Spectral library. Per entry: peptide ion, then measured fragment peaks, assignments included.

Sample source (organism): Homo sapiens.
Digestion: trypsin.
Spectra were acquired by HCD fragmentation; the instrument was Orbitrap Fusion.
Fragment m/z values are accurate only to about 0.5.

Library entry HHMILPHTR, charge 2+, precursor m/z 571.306
129.17   270
136.03   255
147.08   73
175.01   267 = y1+
199.21   90
235.11   308
247.12   124 = a2+
249.17   104
258.05   495
269.11   178
275.11   818 = b2+
356.74   67
365.67   195
382.17   79
388.15   192 = b3-H2O+
406.26   87 = b3+
431.85   136
432.85   93
450.72   83
465.52   70
492.18   86 = y4-H2O+
502.88   759 = y8++
510.28   250 = y4+
562.01   252
562.95   186
623.28   302 = y5+
624.24   91 = y5+ iso1
695.55   73
736.38   562 = y6+
737.46   212 = y6+ iso1
752.27   327
863.30   104
864.44   127
867.48   999 = y7+
868.46   572 = y7+ iso1
880.38   355
899.45   87
1004.54   143 = y8+
1005.57   74 = y8+ iso1
1043.51   80
Confidence: near certain, 98%